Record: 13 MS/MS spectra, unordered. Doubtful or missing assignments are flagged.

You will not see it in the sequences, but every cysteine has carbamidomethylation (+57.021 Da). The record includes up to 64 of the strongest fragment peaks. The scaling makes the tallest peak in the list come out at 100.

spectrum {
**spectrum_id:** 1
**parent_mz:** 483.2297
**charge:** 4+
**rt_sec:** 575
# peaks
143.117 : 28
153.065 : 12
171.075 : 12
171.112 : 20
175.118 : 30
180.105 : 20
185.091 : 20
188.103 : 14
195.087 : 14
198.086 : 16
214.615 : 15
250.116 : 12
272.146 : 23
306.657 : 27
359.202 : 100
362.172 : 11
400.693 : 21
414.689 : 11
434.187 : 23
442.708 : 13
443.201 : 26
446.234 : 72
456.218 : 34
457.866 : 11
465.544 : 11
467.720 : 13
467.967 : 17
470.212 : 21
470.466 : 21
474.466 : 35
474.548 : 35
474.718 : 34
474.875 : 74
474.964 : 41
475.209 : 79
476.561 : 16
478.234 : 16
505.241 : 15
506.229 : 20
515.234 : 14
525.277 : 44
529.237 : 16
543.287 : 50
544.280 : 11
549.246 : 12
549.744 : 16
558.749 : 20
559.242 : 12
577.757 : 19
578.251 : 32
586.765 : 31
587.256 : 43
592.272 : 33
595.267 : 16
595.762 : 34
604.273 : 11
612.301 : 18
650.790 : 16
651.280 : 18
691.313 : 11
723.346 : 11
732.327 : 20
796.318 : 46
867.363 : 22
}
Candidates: no peptide assigned

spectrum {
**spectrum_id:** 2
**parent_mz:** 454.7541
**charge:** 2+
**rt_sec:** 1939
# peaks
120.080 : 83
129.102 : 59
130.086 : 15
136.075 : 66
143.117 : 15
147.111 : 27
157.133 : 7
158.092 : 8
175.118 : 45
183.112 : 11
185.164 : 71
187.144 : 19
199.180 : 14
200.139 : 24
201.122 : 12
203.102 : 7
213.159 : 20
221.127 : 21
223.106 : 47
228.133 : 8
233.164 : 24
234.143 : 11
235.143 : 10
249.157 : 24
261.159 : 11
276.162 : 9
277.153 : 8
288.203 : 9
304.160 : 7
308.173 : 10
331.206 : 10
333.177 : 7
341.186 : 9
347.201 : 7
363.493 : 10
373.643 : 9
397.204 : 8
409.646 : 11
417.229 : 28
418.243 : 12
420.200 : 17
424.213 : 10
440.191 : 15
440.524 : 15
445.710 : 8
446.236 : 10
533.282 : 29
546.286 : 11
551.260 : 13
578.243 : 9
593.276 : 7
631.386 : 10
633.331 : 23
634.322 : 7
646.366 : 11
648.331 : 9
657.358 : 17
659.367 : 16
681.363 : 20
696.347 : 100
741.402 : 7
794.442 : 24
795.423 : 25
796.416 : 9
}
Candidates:
1. LVYIMNR - 85%
Bond coverage: 4 of 6; Stretches of unproven order: L1-V2, M5-N6
Interpreted peaks: 175.118: y1, 420.200: y3, 533.282: y4, 696.347: y5, 213.159: b2, 158.092: y1-NH3, 185.164: a2, 446.236: precursor-NH3++, 136.075: immonium Y

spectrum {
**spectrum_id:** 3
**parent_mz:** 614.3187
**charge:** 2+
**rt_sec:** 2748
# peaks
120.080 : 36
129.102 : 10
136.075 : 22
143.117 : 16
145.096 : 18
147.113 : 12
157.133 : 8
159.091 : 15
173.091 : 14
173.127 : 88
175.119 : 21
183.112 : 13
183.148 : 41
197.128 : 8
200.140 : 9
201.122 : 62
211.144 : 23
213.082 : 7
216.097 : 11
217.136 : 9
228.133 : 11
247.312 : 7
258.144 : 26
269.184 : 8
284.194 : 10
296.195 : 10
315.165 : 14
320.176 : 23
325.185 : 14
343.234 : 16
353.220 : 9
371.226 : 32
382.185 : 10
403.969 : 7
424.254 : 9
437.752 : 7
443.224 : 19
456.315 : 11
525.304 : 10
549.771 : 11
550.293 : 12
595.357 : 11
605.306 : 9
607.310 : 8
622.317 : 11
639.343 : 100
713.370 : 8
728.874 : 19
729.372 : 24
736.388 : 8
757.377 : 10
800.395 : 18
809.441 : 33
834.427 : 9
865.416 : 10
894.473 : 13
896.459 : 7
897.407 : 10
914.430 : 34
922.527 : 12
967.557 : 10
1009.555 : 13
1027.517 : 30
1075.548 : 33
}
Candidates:
1. SIINSYFIDR - 90%
Bond coverage: 6 of 9; From protein: Reverse transcriptase domain-containing protein (eri-3, Q9GZI7); Stretches of unproven order: S1-I2, F7-D9
Interpreted peaks: 175.119: y1, 550.293: y4, 713.370: y5, 800.395: y6, 914.430: y7, 1027.517: y8, 201.122: b2, 897.407: y7-NH3, 183.112: b2-H2O, 296.195: b3-H2O, 173.127: a2, 605.306: precursor-H2O++, 315.165: internal INS, 120.080: immonium F, 136.075: immonium Y

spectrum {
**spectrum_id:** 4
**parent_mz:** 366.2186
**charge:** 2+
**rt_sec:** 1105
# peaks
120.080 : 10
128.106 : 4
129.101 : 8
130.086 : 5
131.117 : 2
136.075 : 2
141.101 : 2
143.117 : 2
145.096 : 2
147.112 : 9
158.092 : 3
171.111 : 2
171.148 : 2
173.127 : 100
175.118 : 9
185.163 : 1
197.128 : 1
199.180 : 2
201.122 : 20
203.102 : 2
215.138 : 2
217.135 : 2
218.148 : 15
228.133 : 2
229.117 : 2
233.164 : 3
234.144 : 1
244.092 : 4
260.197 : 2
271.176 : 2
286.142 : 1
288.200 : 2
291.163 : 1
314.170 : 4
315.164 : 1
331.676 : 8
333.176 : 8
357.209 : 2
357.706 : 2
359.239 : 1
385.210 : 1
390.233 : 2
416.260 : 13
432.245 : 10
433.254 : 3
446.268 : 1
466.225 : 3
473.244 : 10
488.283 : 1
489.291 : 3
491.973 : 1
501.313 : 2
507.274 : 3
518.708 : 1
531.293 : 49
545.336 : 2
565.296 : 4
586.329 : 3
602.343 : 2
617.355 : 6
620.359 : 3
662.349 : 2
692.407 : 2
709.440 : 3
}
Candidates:
1. SLVVDAK - 70%
Interpreted peaks: 147.112: y1, 218.148: y2, 333.176: y3, 432.245: y4, 201.122: b2, 129.101: y1-H2O, 130.086: y1-NH3, 315.164: y3-H2O, 173.127: a2, 357.209: precursor-H2O++, 357.706: precursor-NH3++, 314.170: internal VVD

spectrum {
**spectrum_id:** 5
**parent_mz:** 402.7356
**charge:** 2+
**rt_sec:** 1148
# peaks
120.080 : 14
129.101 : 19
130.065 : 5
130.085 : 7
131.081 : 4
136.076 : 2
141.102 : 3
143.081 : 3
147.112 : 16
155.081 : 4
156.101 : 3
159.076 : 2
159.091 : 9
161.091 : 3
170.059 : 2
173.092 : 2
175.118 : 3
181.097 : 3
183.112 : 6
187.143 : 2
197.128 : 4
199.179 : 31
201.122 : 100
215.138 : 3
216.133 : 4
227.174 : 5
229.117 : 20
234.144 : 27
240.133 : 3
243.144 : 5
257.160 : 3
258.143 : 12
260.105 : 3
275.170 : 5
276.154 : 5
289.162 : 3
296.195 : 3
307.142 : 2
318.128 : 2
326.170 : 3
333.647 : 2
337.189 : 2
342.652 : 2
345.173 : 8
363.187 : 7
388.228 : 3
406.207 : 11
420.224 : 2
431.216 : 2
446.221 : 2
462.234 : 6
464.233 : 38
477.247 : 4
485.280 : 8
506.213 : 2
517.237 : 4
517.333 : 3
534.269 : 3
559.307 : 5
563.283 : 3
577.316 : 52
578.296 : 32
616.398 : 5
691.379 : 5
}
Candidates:
1. LITAMQK - 95%
Bond coverage: 6 of 6; From protein: Probable arginine--tRNA ligase, cytoplasmic (rars-1, Q19825); Stretches of unproven order: none
Interpreted peaks: 147.112: y1, 275.170: y2, 406.207: y3, 477.247: y4, 578.296: y5, 691.379: y6, 227.174: b2, 129.101: y1-H2O, 130.085: y1-NH3, 257.160: y2-H2O, 258.143: y2-NH3, 337.189: y6-H2O++, 199.179: a2

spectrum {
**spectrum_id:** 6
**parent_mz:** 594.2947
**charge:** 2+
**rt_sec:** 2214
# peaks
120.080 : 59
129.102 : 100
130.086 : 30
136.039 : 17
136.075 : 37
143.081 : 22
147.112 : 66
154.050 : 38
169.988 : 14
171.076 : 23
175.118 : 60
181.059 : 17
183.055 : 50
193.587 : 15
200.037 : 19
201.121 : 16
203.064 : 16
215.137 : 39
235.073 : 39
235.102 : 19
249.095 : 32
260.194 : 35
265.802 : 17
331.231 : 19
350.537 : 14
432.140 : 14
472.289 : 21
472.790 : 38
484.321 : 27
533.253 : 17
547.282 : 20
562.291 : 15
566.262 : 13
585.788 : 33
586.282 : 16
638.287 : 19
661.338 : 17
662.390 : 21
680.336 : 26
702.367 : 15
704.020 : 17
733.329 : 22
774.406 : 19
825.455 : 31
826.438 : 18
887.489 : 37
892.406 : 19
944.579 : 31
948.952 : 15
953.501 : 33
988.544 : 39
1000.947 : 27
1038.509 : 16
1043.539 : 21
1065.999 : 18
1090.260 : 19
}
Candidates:
1. SM[+15.9949]QYSMLAIK - 85%
Bond coverage: 6 of 9; From protein: UDP-N-acetylglucosamine--peptide N-acetylglucosaminyltransferase (ogt-1, O18158); Stretches of unproven order: S1-M2, S5-L7
Interpreted peaks: 147.112: y1, 260.194: y2, 331.231: y3, 662.390: y6, 825.455: y7, 953.501: y8, 235.073: b2, 129.102: y1-H2O, 130.086: y1-NH3, 171.076: b2-CH4SO, 562.291: precursor-CH4SO++, 585.788: precursor-NH3++, 136.075: immonium Y

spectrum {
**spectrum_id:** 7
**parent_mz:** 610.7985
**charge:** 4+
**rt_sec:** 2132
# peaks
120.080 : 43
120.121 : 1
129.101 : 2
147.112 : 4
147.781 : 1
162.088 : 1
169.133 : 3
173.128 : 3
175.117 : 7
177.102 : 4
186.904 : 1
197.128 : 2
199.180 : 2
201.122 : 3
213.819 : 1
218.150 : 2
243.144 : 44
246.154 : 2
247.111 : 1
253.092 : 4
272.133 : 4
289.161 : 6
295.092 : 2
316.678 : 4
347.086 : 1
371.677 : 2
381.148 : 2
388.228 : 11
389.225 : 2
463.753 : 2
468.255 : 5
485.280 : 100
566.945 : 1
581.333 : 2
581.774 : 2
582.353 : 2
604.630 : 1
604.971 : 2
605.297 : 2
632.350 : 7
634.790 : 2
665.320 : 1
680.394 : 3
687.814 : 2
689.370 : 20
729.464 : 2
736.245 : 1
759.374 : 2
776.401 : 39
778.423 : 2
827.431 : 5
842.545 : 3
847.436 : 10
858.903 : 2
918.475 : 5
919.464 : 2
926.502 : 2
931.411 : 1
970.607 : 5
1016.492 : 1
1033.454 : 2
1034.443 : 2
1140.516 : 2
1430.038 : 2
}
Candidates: unidentified

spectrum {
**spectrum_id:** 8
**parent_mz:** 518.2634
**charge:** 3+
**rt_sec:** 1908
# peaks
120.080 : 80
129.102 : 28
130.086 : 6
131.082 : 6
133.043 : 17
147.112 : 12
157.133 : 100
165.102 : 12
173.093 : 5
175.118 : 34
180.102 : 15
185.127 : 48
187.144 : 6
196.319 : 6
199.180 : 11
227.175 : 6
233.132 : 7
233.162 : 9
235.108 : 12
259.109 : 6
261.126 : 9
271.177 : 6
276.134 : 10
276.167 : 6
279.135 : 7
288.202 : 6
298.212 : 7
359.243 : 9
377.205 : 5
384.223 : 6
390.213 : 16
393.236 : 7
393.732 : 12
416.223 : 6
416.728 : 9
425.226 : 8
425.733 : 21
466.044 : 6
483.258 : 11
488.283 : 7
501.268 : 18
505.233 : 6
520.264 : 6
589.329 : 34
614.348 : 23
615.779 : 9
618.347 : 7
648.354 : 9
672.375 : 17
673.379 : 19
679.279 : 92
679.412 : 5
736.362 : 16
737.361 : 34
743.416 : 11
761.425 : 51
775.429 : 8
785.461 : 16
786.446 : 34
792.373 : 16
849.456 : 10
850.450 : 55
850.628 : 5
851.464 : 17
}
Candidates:
1. GTDKVIFICENTR - 95%
Bond coverage: 7 of 12; From protein: MAM domain-containing protein (mlt-9, Q9U3K3); Stretches of unproven order: G1-V5, C9-E10
Interpreted peaks: 175.118: y1, 276.167: y2, 390.213: y3, 679.279: y5, 792.373: y6, 501.268: b5, 614.348: b6, 761.425: b7, 483.258: b5-H2O, 743.416: b7-H2O, 131.082: a2, 120.080: immonium F, 133.043: immonium C(cam)

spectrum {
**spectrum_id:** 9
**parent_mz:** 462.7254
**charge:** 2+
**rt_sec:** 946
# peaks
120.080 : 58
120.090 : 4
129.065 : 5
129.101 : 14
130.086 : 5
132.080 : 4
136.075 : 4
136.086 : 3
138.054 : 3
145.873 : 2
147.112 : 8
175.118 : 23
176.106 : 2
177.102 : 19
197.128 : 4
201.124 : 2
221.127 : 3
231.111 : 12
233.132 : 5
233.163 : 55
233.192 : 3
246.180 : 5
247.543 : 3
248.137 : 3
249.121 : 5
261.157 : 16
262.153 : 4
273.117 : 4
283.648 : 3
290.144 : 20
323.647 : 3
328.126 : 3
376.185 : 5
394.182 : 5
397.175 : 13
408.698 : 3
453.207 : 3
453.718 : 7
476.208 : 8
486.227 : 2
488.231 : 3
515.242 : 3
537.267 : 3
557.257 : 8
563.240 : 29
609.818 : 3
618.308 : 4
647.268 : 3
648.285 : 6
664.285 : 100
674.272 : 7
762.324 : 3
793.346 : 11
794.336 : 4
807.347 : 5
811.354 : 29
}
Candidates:
1. IFTSGEDR - 95%
Bond coverage: 6 of 7; From protein: F-box/WD repeat-containing protein mec-15 (mec-15, Q22071); Stretches of unproven order: G5-E6
Interpreted peaks: 175.118: y1, 290.144: y2, 476.208: y4, 563.240: y5, 664.285: y6, 811.354: y7, 261.157: b2, 273.117: y2-NH3, 793.346: y7-H2O, 794.336: y7-NH3, 397.175: y7-H2O++, 233.163: a2, 453.718: precursor-H2O++, 221.127: internal FT-CO, 231.111: internal FT-H2O, 249.121: internal FT, 120.080: immonium F

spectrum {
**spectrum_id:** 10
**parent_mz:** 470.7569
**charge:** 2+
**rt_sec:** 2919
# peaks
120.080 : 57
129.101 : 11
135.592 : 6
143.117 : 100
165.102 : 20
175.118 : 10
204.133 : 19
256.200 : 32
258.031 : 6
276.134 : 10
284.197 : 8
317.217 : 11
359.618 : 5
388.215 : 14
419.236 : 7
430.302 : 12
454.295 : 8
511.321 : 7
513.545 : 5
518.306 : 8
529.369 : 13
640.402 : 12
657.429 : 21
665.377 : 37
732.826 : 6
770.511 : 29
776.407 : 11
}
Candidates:
1. FQFVMIR - 80%
Interpreted peaks: 175.118: y1, 419.236: y3, 518.306: y4, 665.377: y5, 276.134: b2, 776.407: y6-NH3, 120.080: immonium F

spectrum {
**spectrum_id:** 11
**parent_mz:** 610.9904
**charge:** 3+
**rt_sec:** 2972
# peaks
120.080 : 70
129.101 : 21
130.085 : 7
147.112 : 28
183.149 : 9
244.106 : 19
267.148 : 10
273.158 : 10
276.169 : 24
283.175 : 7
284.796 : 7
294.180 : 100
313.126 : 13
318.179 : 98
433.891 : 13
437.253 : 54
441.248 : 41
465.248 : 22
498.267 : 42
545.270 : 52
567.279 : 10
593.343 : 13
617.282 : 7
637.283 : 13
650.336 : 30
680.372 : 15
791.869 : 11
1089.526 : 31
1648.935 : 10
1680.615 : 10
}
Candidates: unknown

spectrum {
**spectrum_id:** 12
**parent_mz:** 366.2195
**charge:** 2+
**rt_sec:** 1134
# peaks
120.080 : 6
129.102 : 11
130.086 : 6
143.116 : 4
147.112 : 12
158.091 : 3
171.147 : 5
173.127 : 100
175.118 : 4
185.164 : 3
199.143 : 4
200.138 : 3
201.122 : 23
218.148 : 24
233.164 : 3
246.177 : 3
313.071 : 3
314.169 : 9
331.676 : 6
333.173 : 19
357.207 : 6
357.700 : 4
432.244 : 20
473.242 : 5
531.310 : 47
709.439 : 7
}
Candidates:
1. SLVVDAK - 90%
Bond coverage: 5 of 6; From protein: tRNA (32-2'-O)-methyltransferase regulator THADA (CELE_Y92H12A.5, W6RTG0); Stretches of unproven order: S1-L2
Interpreted peaks: 147.112: y1, 218.148: y2, 333.173: y3, 432.244: y4, 531.310: y5, 201.122: b2, 129.102: y1-H2O, 130.086: y1-NH3, 200.138: y2-H2O, 173.127: a2, 357.207: precursor-H2O++, 357.700: precursor-NH3++, 171.147: internal VV-CO, 199.143: internal VV, 314.169: internal VVD

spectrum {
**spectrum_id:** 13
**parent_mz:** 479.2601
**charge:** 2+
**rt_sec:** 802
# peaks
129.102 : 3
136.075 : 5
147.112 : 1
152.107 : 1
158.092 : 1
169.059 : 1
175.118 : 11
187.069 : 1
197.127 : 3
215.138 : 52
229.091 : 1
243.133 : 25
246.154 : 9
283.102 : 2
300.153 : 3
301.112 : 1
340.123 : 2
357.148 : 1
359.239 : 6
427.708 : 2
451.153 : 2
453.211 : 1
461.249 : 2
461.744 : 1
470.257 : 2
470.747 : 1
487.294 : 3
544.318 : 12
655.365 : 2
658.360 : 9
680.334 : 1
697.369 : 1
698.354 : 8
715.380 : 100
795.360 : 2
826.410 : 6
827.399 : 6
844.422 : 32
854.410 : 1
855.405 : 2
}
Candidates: unknown

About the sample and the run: Sampled organism(s): Caenorhabditis elegans. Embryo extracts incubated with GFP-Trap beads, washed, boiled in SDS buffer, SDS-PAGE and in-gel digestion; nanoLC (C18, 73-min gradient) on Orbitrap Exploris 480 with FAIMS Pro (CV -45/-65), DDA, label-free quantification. Sample details: material: embryos; treatment: heat stress (26 °C); extract: GFP-Trap immunoprecipitation. Proteolysis was carried out with trypsin. Note that the data were acquired on Orbitrap Exploris 480 with HCD fragmentation.